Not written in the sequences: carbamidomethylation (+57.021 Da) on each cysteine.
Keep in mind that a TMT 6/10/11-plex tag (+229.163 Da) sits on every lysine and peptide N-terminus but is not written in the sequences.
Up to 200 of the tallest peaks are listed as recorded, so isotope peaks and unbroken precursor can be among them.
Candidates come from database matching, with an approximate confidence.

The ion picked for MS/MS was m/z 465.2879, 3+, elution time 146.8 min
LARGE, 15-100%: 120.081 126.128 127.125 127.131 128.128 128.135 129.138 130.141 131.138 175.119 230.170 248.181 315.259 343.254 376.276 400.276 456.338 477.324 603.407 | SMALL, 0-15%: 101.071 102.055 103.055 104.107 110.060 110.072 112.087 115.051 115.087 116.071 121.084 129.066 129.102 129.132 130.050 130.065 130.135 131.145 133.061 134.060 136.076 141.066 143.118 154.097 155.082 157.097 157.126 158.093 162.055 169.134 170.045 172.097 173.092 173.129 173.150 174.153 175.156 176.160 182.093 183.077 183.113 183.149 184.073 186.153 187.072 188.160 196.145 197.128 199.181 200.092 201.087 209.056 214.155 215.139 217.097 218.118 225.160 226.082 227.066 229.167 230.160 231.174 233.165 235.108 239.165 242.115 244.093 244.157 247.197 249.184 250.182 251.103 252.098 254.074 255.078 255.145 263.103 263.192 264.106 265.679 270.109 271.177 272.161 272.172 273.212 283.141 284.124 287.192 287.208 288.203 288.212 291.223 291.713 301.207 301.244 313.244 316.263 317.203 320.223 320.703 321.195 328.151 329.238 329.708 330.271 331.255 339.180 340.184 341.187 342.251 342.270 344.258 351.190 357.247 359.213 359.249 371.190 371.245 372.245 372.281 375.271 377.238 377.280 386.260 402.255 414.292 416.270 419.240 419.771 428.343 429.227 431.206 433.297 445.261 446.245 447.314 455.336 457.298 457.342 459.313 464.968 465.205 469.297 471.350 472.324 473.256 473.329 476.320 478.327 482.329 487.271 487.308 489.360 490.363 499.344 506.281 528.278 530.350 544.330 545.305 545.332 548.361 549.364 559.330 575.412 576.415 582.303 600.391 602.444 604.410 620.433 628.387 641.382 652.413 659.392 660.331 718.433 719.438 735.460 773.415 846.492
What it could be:
#1 LLFDQATK (confidence 99%)
Modifications: only the fixed ones
Chemical formula: C59[13C]8H110N12[15N]2O17
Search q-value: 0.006
Precursor neutral mass: 1392.842 Da
Ions assigned: 376.276 is y(1)+; 477.324 is y(2)+; 239.165 is y(2)++; 548.361 is y(3)+; 343.254 is b(1)+; 456.338 is b(2)+; 603.407 is b(3)+; 718.433 is b(4)+; 846.492 is b(5)+; 359.249 is y(1)-NH3+; 459.313 is y(2)-H2O+; 230.160 is y(2)-H2O++; 530.350 is y(3)-H2O+; 265.679 is y(3)-H2O++; 659.392 is y(4)-NH3+; 329.708 is y(4)-H2O++; 315.259 is a(1)+; 428.343 is a(2)+; 575.412 is a(3)+; 155.082 is internal AT-H2O; 173.092 is internal AT; 235.108 is internal FD-CO; 244.093 is internal DQ; 263.103 is internal FD; 101.071 is immonium Q; 120.081 is immonium F; 230.170 is whole tag; 126.128 is reporter; 127.125 is reporter; 127.131 is reporter; 128.128 is reporter; 128.135 is reporter; 129.132 is reporter; 129.138 is reporter; 130.135 is reporter; 130.141 is reporter; 131.138 is reporter; 131.145 is reporter; 121.084 is immonium F isotope; 231.174 is whole tag isotope; 264.106 is internal FD isotope; 316.263 is a(1)+ isotope; 344.258 is b(1)+ isotope; 377.280 is y(1)+ isotope; 457.342 is b(2)+ isotope; 478.327 is y(2)+ isotope; 549.364 is y(3)+ isotope; 576.415 is a(3)+ isotope; 604.410 is b(3)+ isotope; 719.438 is b(4)+ isotope

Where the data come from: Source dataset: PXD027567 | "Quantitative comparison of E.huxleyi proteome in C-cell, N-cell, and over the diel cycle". Sample: Emiliania huxleyi. The proteins were cleaved with trypsin. Run on Q Exactive HF, fragmented with HCD.